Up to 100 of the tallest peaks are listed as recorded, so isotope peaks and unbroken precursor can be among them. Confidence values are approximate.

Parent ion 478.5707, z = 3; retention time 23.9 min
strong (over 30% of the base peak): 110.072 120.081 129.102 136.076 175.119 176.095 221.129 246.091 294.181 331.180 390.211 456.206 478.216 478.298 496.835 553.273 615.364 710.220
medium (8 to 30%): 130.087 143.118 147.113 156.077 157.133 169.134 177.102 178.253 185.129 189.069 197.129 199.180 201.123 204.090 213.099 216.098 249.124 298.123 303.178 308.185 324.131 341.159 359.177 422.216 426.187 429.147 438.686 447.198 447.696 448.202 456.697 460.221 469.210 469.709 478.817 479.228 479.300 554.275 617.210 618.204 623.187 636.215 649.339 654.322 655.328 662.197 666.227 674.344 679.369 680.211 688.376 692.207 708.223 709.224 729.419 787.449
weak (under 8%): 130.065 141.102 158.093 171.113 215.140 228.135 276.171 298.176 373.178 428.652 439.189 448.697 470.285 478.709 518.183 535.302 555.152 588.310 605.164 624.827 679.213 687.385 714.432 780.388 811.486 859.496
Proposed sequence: INHGINMTYSQR
Match confidence: 99%
PTMs: none
Elemental formula: C60H96N20O19S
Calculated mass: 1432.6881 Da
Error: +1.5 ppm
Matched intensity: 17%
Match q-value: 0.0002
Protein: Pyruvate:ferredoxin oxidoreductase (Moth_0064, Q2RMD6)
Species: Moorella thermoacetica
Observed mass: 1432.690 Da
Order taken from the database: I1-N2, H3-G4
Peak assignments: 175.119 y1+, 303.178 y2+, 390.211 y3+, 553.273 y4+, 654.322 y5+, 228.135 b2+, 422.216 b4+, 535.302 b5+, 649.339 b6+, 780.388 b7+, 158.093 y1-NH3+, 110.072 Imm-H, 136.076 Imm-Y, 554.275 y4+ isotope, 655.328 y5+ isotope

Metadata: Taxon: Moorella thermoacetica ATCC 39073. Sample details: strain: ATCC 39073. Peptides were generated by digestion with trypsin. Tandem mass spectra were obtained on Orbitrap Fusion Lumos by means of HCD fragmentation.